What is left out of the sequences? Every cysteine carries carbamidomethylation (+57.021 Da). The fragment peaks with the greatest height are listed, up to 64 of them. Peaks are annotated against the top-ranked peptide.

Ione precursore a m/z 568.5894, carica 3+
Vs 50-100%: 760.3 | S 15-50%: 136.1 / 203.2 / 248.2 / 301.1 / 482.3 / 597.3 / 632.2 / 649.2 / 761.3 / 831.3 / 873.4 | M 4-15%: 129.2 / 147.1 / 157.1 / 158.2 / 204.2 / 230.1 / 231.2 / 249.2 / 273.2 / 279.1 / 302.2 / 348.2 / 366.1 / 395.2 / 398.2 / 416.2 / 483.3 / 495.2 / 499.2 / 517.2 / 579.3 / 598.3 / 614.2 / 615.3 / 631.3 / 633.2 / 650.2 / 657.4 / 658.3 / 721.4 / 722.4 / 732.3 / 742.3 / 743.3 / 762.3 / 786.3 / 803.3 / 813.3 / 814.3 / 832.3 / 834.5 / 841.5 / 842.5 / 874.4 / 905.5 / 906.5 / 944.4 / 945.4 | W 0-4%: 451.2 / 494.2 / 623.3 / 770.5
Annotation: 136.1 (immonium Y); 147.1 (y1); 230.1 (y2-H2O); 231.2 (y2-NH3); 248.2 (y2); 273.2 (a2); 301.1 (b2); 395.2 (y3); 398.2 (b3-H2O); 416.2 (b3 or b7²⁺); 482.3 (y4); 483.3 (y4 iso1); 499.2 (b4-H2O); 517.2 (b4); 579.3 (y5-H2O); 597.3 (y5); 598.3 (y5 iso1); 614.2 (b5-H2O); 615.3 (b5-H2O iso1); 632.2 (b5); 633.2 (b5 iso1); 732.3 (a6); 742.3 (b6-H2O or y6-H2O); 760.3 (y6); 761.3 (y6 iso1); 813.3 (b7-H2O); 814.3 (b7-NH3); 831.3 (b7); 832.3 (b7 iso1); 873.4 (y7); 874.4 (y7 iso1); 944.4 (b8 or y8)
Candidate peptides:
1. HYDTDQALYDSFTK (99%)
Modified residues: none | Calculated monoisotopic mass: 1702.7475 Da | Explained intensity: 68% | Source protein: Extracellular solute-binding protein, family 1 (Tery_3377, Q10Z45) | Protein's organism: Trichodesmium erythraeum

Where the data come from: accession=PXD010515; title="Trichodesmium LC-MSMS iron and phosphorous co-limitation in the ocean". Species sampled: Trichodesmium erythraeum IMS101. Sample details: strain: IMS101. Digestion of the proteins employed trypsin. Instrument for these spectra: Orbitrap Fusion. Fragment m/z values are accurate only to about 0.5.